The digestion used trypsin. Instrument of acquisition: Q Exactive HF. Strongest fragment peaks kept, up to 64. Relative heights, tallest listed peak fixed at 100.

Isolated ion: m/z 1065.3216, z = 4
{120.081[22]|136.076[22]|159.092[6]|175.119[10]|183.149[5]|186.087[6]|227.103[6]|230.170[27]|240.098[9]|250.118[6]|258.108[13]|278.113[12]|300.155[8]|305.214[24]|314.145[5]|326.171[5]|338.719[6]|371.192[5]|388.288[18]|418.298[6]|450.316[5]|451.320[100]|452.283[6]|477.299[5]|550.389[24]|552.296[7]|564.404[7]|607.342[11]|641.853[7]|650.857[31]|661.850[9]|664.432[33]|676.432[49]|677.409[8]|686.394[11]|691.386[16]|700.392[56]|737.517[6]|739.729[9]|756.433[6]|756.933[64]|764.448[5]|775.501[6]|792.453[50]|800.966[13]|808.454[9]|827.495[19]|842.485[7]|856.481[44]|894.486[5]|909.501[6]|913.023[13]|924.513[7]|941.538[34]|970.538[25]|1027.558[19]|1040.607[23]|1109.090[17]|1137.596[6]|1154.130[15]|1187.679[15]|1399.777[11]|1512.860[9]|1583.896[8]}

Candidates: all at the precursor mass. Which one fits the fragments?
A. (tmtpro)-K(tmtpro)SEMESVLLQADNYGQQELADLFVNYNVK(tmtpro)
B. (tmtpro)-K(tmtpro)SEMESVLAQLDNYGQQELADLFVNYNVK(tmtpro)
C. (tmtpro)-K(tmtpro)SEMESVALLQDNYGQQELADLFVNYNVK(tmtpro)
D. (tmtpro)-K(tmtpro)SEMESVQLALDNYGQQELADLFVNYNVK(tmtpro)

The answer is B. Matching b and y ions: 20 for A, 23 for B, 20 for C and 19 for D.

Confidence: firm
Peak labels:
- 451.320: y1
- 756.933: b8++
- 700.392: b7++
- 792.453: b9++
- 856.481: b10++
- 941.538: y5
- 664.432: y3
- 650.857: b6++
- 970.538: b12++
- 550.389: y2
- 305.214: intact tag
- 1040.607: y6
- 120.081: immonium F
- 136.076: immonium Y
- 1027.558: b13++
- 827.495: y4
- 1109.090: b14++
- 691.386: b7-H2O++
- 1187.679: y7
- 258.108: internal-QE
- 913.023: b11++
- 278.113: internal-NY
- 1399.777: b7
- 607.342: b5++
- 1512.860: b8
- 240.098: internal-QE-H2O
- 300.155: internal-LAD
- 1583.896: b9
- 641.853: b6-H2O++
- 924.513: y5-NH3
- 737.517: b1
- 186.087: internal-GQ
- 1137.596: b15++
- 250.118: internal-NY-CO
- 477.299: b3++
- 371.192: internal-QEL
- 314.145: internal-GQQ